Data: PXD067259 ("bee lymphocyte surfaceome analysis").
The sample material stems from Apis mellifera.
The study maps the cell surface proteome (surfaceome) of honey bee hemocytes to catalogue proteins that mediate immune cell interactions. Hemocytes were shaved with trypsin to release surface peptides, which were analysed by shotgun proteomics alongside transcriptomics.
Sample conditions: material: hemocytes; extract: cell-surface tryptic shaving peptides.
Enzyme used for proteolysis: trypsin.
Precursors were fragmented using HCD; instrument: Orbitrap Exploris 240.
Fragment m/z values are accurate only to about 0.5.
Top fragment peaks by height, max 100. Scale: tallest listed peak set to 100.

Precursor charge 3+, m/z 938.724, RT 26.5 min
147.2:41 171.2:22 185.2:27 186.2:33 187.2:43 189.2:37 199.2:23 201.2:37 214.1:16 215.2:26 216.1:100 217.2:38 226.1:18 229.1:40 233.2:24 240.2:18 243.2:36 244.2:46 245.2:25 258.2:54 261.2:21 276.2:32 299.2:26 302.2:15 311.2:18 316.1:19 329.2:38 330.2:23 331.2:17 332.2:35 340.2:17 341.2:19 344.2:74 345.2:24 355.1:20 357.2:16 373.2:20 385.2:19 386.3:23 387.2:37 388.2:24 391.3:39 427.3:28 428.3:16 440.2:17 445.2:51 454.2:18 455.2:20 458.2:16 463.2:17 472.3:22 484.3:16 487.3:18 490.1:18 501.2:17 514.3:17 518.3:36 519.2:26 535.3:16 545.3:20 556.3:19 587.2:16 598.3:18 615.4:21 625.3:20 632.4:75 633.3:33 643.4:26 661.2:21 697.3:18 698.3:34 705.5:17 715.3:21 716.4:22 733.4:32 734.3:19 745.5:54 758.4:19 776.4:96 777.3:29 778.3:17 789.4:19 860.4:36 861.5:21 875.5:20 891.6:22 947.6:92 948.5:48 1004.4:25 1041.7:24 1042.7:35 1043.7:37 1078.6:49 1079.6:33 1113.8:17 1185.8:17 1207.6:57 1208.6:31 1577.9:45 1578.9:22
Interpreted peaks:
* 947.6 = y8
* 632.4 = y5
* 1207.6 = y10
* 258.2 = b3-H2O or y2-H2O
* 745.5 = y6
* 1078.6 = y9
* 948.5 = y8 isotope
* 147.2 = y1
* 391.3 = b4
* 189.2 = b2
* 518.3 = y4
* 860.4 = y7
* 1079.6 = y9 isotope
* 633.3 = y5 isotope
* 733.4 = b7
* 276.2 = y2 or b3
* 1208.6 = y10 isotope
* 1041.7 = y18^2+
* 386.3 = y3-H2O
* 472.3 = b5-H2O
* 171.2 = b2-H2O
* 716.4 = b7-NH3
* 615.4 = y5-NH3
* 715.3 = b7-H2O
* 861.5 = y7 isotope
* 373.2 = b4-H2O or y6^2+
* 734.3 = b7 isotope
* 490.1 = b5
* 697.3 = b13^2+
Top hit: STSDVNEPMDTSEDVEMSDINNQEK, firm, 99%
PTMs: none; Intensity explained: 35%; Source protein: Enolase-phosphatase E1 (LOC411809, A0A7M7L4F2); Protein's organism: Apis mellifera; Measured neutral mass: 2813.150 Da